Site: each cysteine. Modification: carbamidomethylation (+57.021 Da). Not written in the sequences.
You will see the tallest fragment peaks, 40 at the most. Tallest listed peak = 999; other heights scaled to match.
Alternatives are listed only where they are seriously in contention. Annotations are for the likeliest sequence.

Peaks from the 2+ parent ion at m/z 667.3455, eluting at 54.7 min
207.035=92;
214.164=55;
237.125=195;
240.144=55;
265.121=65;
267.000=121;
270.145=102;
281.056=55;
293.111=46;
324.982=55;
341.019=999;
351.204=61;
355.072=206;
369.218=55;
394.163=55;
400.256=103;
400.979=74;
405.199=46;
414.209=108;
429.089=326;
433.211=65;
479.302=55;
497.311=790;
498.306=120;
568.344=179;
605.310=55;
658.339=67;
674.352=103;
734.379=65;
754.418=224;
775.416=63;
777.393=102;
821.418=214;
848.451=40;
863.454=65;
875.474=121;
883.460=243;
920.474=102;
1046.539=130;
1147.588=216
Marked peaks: 497.311 [y5], 883.460 [y8], 754.418 [y7], 1147.588 [y10], 568.344 [y6], 1046.539 [y9], 400.256 [y4], 270.145 [b3-H2O], 658.339 [p-H2O^2], 433.211 [b4-H2O], 351.204 [int. PPGV], 394.163 [int. TYE]
Proposed sequence: SVTYEWAPPGVK (99%)
PTMs: none
Chemical formula: C63H92N14O18
Neutral mass: 1332.676 Da

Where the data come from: Origin (species): Oncorhynchus mykiss. Sample conditions: material: posterior intestinal mucosa; treatment: mock exposure (sterile tryptic soya broth); time: 3 days post exposure; extract: FASP tryptic digest. Proteins were subjected to digestion with trypsin. Instrument: TripleTOF 5600.